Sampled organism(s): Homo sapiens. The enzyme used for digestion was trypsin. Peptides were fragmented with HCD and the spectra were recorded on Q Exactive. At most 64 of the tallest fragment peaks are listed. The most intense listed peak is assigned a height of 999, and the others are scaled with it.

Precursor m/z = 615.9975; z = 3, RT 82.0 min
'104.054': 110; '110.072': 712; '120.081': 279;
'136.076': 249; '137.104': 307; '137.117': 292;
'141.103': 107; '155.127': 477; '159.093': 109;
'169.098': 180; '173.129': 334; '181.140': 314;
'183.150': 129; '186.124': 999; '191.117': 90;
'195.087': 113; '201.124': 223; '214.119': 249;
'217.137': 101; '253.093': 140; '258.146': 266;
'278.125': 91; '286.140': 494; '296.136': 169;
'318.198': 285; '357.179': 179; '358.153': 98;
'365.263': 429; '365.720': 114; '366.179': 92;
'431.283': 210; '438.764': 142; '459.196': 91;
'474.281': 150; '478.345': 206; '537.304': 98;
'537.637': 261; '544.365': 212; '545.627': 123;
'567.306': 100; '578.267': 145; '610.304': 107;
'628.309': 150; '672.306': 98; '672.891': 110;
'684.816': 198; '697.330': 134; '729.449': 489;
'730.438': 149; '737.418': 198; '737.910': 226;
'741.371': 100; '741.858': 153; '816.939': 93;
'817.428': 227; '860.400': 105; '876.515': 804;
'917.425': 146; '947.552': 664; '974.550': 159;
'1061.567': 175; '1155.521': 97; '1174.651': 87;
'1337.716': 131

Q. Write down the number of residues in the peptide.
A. It contains 16 residues.

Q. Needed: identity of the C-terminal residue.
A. The residue is lysine (K).

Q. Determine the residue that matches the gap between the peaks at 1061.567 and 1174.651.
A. Gap 113.084: leucine or isoleucine (L/I), residue mass 113.084.

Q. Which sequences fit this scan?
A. NVTGHYISPFHDIPLK[Label:13C(6)15N(2)]
Posterior probability: 99%

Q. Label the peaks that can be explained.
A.
m/z 155.13: y1
m/z 365.26: y3
m/z 478.35: y4
m/z 730.44: y6
m/z 365.72: y6(2+)
m/z 974.55: y8
m/z 1061.57: y9
m/z 1174.65: y10
m/z 1337.72: y11
m/z 737.91: y12(2+)
m/z 816.94: y14(2+)
m/z 214.12: b2
m/z 672.31: b6
m/z 684.82: b12(2+)
m/z 741.37: b13(2+)
m/z 137.12: y1-18
m/z 186.12: a2
m/z 258.15: internal VTG
m/z 278.13: internal TGH-18
m/z 296.14: internal TGH
m/z 366.18: internal HDI
m/z 459.20: internal TGHY
m/z 110.07: immonium H
m/z 120.08: immonium F
m/z 136.08: immonium Y

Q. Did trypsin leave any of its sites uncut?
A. No missed sites.

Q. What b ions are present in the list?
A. b2, b6, b12 and b13.

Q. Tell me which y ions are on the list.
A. y1, y3, y4, y6, y8, y9, y10, y11, y12 and y14.